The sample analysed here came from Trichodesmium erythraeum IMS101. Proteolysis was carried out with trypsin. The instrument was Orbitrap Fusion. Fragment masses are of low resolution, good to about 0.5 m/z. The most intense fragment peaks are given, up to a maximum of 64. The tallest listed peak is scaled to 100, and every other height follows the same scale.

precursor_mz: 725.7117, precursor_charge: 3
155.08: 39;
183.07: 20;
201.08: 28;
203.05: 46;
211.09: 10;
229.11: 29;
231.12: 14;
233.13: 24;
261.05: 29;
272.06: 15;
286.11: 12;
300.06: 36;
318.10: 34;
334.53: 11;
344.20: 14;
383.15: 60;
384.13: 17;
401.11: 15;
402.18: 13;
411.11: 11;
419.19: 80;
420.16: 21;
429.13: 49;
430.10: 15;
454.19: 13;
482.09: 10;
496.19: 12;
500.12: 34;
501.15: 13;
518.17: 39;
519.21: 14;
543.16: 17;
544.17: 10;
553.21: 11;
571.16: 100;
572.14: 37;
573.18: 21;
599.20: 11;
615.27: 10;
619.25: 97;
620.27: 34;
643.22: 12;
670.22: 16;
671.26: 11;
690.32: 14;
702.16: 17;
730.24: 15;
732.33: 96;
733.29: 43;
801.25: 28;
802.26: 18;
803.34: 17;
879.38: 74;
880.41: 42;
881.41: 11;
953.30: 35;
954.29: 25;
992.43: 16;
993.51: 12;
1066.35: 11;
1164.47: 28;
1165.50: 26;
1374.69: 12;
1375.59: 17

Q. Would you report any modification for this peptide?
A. No, none.

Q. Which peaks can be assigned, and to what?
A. 261.05: y(2) | 318.10: y(3) | 419.19: y(4) | 518.17: y(5) | 619.25: y(6) | 732.33: y(7) | 879.38: y(8) | 992.43: y(9) | 1164.47: y(11) | 1374.69: y(13) | 231.12: b(2) | 730.24: b(7) | 801.25: b(8) | 203.05: a(2) | 300.06: a(3) or y(3)-H2O | 401.11: y(4)-H2O or b(8)++ | 420.16: y(4) M+1 | 519.21: y(5) M+1 | 620.27: y(6) M+1 | 733.29: y(7) M+1 | 802.26: b(8) M+1 | 880.41: y(8) M+1 | 993.51: y(9) M+1

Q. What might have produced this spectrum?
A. VMPMAEAAPLGDLFITVTGNK
Confidence: 0.99

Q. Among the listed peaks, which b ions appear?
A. b2, b7 and b8.